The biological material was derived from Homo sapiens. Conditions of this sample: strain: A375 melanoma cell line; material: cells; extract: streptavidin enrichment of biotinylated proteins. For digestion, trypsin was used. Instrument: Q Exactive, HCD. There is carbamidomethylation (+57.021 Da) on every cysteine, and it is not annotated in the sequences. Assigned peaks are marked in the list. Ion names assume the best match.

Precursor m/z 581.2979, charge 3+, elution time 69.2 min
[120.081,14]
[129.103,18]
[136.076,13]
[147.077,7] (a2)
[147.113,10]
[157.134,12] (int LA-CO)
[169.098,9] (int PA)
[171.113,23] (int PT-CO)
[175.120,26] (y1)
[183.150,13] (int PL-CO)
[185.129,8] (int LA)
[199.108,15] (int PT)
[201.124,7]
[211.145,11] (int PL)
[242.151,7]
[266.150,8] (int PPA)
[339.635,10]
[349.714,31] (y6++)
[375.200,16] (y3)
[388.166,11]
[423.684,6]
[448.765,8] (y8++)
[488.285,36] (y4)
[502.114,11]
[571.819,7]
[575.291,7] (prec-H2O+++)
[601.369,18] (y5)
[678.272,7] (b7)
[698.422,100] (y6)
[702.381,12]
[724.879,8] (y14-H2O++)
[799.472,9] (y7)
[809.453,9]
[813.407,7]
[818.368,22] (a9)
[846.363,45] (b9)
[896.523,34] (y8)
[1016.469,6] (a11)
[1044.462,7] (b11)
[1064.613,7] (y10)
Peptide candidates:
  SSTGPEPPAPTPLLAER plus a sodium ion in place of a proton (+21.982 Da), site not determined	0.90
From protein: Serine/arginine repetitive matrix protein 2 (SRRM2, Q9UQ35); Observed mass: 1740.872 Da